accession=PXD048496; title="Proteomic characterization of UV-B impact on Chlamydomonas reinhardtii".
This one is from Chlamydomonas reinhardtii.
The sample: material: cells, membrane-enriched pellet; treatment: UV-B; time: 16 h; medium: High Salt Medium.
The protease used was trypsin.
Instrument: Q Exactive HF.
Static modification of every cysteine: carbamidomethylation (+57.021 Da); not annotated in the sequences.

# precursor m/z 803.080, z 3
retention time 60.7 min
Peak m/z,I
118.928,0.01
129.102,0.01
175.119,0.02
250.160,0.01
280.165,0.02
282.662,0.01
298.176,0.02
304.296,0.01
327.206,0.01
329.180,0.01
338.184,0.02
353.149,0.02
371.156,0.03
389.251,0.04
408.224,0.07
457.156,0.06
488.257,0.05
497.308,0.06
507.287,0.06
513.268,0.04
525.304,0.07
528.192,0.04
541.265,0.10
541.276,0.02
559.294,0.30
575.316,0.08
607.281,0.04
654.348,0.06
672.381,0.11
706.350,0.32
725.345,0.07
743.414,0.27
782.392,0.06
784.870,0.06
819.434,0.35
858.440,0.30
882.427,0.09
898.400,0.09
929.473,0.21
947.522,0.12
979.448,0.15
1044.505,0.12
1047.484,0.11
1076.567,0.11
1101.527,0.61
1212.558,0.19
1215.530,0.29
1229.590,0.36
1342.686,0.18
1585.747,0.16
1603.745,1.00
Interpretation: AGVPTVPGSEGLIQGDADAIANAQR
How sure: high, 99%
Next best: none in contention
Monoisotopic mass: 2406.2139 Da; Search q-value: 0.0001; Protein: Biotin carboxylase (CHLRE_08g359350v5, A0A2K3DGE7); Taxon: Chlamydomonas reinhardtii; Precursor neutral mass: 2406.218 Da; Order taken from the database: A1-V6, P7-I13, N22-Q24
Labelled peaks: 175.12 is y1, 488.26 is y4, 559.29 is y5, 672.38 is y6, 743.41 is y7, 858.44 is y8, 929.47 is y9, 1044.51 is y10, 1101.53 is y11, 1229.59 is y12, 525.30 is b6, 1212.56 is y12-NH3, 408.22 is b5-H2O, 507.29 is b6-H2O, 497.31 is a6, 280.17 is int(VPT-H2O), 298.18 is int(VPT), 371.16 is int(PGSE), 541.27 is int(PGSEGL)